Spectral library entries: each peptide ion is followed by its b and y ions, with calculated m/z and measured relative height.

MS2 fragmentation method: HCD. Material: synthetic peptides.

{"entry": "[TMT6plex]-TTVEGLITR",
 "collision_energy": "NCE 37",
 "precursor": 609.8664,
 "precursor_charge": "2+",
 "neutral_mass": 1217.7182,
 "masses": [175.119, 276.167, 331.218, 389.251, 432.266, 502.335, 531.334, 559.356, 660.377, 688.399, 717.398, 787.467, 830.482, 888.515, 943.566],
 "heights": [875, 125, 281, 31, 188, 31, 188, 594, 344, 188, 1000, 188, 1000, 469, 281],
 "ion": ["y1", "y2", "b1", "y3", "b2", "y4", "b3", "y5", "b4", "y6", "b5", "y7", "b6", "y8", "b7"]}

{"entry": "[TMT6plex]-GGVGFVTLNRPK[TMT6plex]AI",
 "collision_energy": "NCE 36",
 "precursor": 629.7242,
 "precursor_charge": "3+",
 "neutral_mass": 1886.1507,
 "masses": [287.192, 329.228, 344.213, 443.282, 464.301, 500.303, 520.843, 560.397, 571.366, 615.861, 620.901, 647.371, 657.450, 722.945, 746.440, 800.990, 813.551, 847.488, 1040.678, 1141.725],
 "heights": [110, 80, 120, 190, 60, 290, 50, 80, 90, 360, 50, 700, 1000, 190, 440, 140, 50, 340, 50, 60],
 "ion": ["b1", "y4(2+)", "b2", "b3", "y6(2+)", "b4", "y7(2+)", "y3", "y8(2+)", "b10(2+)", "y9(2+)", "b5", "y4", "y11(2+)", "b6", "y13(2+)", "y5", "b7", "y7", "y8"]}

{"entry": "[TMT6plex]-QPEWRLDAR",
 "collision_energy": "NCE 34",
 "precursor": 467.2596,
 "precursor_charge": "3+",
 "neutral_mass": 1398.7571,
 "masses": [175.119, 246.156, 358.229, 361.183, 408.727, 455.282, 463.756, 474.267, 521.775, 577.811, 584.324, 613.330],
 "heights": [90, 1000, 270, 30, 470, 10, 60, 50, 50, 490, 200, 40],
 "ion": ["y1", "y2", "b1", "y3", "y6(2+)", "b2", "b5(2+)", "y4", "y8(2+)", "b7(2+)", "b3", "b8(2+)"]}

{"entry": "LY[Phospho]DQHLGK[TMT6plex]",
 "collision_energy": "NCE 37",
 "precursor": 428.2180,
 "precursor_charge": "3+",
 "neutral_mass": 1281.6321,
 "masses": [342.224, 357.121, 369.136, 376.276, 406.253, 433.297, 463.766, 472.148, 546.381, 585.281, 600.207, 683.440, 737.265],
 "heights": [110, 110, 20, 110, 10, 1000, 20, 110, 490, 60, 30, 50, 30],
 "ion": ["y4(2+)", "b2", "b5(2+)", "y1", "y5(2+)", "y2", "y6(2+)", "b3", "y3", "y7(2+)", "b4", "y4", "b5"]}

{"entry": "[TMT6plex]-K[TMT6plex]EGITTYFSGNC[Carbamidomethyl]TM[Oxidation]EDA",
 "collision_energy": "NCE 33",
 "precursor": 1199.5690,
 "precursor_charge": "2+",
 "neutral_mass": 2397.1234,
 "masses": [481.160, 582.208, 587.428, 699.905, 716.471, 742.238, 743.421, 771.932, 773.492, 828.953, 886.576, 908.969, 959.493, 987.624, 1000.335, 1033.010, 1088.672, 1097.532, 1155.045, 1251.735, 1398.803, 1485.835, 1542.857, 1656.900],
 "heights": [290, 130, 570, 530, 620, 140, 480, 220, 250, 1000, 740, 640, 620, 390, 100, 180, 600, 170, 450, 740, 520, 260, 100, 220],
 "ion": ["y4", "y5", "b1", "b8(2+)", "b2", "y6", "b9(2+)", "b10(2+)", "b3", "b11(2+)", "b4", "b12(2+)", "b13(2+)", "b5", "y9", "b14(2+)", "b6", "b15(2+)", "b16(2+)", "b7", "b8", "b9", "b10", "b11"]}

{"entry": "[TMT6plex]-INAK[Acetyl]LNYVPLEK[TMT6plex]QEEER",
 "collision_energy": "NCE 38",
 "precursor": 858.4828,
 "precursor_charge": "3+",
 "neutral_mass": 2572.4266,
 "masses": [175.119, 304.162, 343.254, 349.724, 406.266, 433.204, 457.297, 463.287, 524.285, 528.334, 544.819, 562.247, 588.807, 645.349, 690.305, 693.875, 698.440, 743.409, 811.524, 824.941, 881.962, 925.567, 938.504, 942.572, 1006.601, 1023.557, 1047.563, 1059.076, 1071.122, 1088.630, 1116.097, 1135.643, 1176.606, 1187.699, 1200.165, 1289.690, 1386.743, 1485.811],
 "heights": [600, 610, 850, 650, 210, 190, 380, 100, 220, 330, 420, 60, 40, 20, 60, 650, 1000, 100, 380, 40, 30, 590, 40, 10, 10, 20, 100, 30, 20, 230, 60, 30, 50, 130, 70, 40, 650, 50],
 "ion": ["y1", "y2", "b1", "b4(2+)", "b5(2+)", "y3", "b2", "b6(2+)", "y6(2+)", "b3", "b7(2+)", "y4", "y7(2+)", "y8(2+)", "y5", "y9(2+)", "b4", "y10(2+)", "b5", "y11(2+)", "y12(2+)", "b6", "y13(2+)", "b12(2+)", "b13(2+)", "y14(2+)", "y6", "y15(2+)", "b14(2+)", "b7", "y16(2+)", "b15(2+)", "y7", "b8", "b16(2+)", "y8", "y9", "y10"]}

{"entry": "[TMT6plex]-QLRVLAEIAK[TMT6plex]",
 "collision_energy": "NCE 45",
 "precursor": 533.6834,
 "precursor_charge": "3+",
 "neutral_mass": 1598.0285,
 "masses": [314.211, 358.229, 363.745, 376.276, 420.287, 447.313, 455.805, 471.313, 520.327, 560.397, 576.869, 612.387, 627.414, 689.440, 726.482, 760.477, 839.566, 873.561, 910.604, 972.629, 1039.646, 1152.730, 1223.767, 1241.814],
 "heights": [420, 620, 70, 590, 120, 1000, 140, 340, 610, 350, 120, 70, 70, 240, 50, 270, 50, 120, 90, 80, 410, 50, 30, 70],
 "ion": ["b3(2+)", "b1", "b4(2+)", "y1", "b5(2+)", "y2", "b6(2+)", "b2", "b7(2+)", "y3", "b8(2+)", "b9(2+)", "b3", "y4", "b4", "y5", "b5", "y6", "b6", "y7", "b7", "b8", "b9", "y9"]}

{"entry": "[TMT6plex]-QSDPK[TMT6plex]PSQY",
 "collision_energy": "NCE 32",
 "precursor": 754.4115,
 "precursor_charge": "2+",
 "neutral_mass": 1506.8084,
 "masses": [310.140, 358.229, 445.261, 494.225, 507.803, 556.329, 560.288, 599.845, 663.875, 851.482, 948.535, 1014.598, 1063.562, 1150.594],
 "heights": [10, 110, 40, 70, 240, 20, 990, 70, 170, 30, 1000, 60, 40, 100],
 "ion": ["y2", "b1", "b2", "y4", "b5(2+)", "b6(2+)", "b3", "b7(2+)", "b8(2+)", "y5", "y6", "b5", "y7", "y8"]}

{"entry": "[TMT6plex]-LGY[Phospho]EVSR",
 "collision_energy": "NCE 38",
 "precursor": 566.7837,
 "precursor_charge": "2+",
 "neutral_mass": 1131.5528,
 "masses": [175.119, 262.151, 343.254, 361.219, 400.276, 643.305, 733.292, 772.348, 790.313, 871.416],
 "heights": [1000, 230, 350, 130, 80, 100, 30, 360, 270, 180],
 "ion": ["y1", "y2", "b1", "y3", "b2", "b3", "y5", "b4", "y6", "b5"]}

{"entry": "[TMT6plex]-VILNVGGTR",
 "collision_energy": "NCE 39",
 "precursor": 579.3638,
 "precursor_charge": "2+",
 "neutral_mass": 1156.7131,
 "masses": [175.119, 276.167, 329.239, 333.188, 390.210, 442.323, 489.278, 555.407, 603.321, 669.450, 716.405, 768.518, 825.540, 829.489, 882.561],
 "heights": [490, 40, 1000, 50, 150, 700, 120, 470, 240, 960, 430, 280, 210, 950, 180],
 "ion": ["y1", "y2", "b1", "y3", "y4", "b2", "y5", "b3", "y6", "b4", "y7", "b5", "b6", "y8", "b7"]}

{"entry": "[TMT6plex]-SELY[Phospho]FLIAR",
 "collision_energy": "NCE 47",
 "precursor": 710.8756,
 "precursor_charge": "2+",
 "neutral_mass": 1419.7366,
 "masses": [175.119, 246.156, 317.202, 359.240, 446.245, 472.324, 559.329, 619.393, 802.359, 862.422, 949.427, 975.506, 1062.511],
 "heights": [1000, 390, 240, 140, 650, 70, 690, 70, 560, 40, 210, 50, 50],
 "ion": ["y1", "y2", "b1", "y3", "b2", "y4", "b3", "y5", "b4", "y6", "b5", "y7", "b6"]}

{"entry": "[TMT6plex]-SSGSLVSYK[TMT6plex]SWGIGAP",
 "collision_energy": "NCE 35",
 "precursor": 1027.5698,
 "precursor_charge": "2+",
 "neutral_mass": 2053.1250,
 "masses": [116.071, 317.202, 404.234, 461.256, 548.288, 661.372, 684.400, 727.916, 760.440, 820.956, 847.472, 849.467, 906.009, 934.520, 970.038, 1010.536, 1207.667, 1294.699],
 "heights": [90, 160, 90, 110, 220, 310, 220, 370, 310, 300, 130, 1000, 520, 950, 750, 80, 70, 120],
 "ion": ["y1", "b1", "b2", "b3", "b4", "b5", "b9(2+)", "b10(2+)", "b6", "b11(2+)", "b7", "b12(2+)", "b13(2+)", "b14(2+)", "b15(2+)", "b8", "y9", "y10"]}

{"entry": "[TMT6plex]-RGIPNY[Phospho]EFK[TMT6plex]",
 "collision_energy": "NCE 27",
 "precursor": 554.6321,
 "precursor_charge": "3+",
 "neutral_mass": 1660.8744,
 "masses": [193.639, 222.150, 278.692, 327.218, 376.276, 384.240, 386.271, 443.293, 505.755, 523.344, 553.760, 556.377, 570.276, 610.302, 643.810, 652.387, 895.416, 1106.512],
 "heights": [10, 40, 670, 20, 120, 80, 10, 20, 120, 140, 1000, 340, 180, 20, 50, 70, 30, 200],
 "ion": ["b1(2+)", "b2(2+)", "b3(2+)", "b4(2+)", "y1", "b5(2+)", "b1", "b2", "b6(2+)", "y2", "y6(2+)", "b3", "b7(2+)", "y7(2+)", "b8(2+)", "y3", "y4", "y6"]}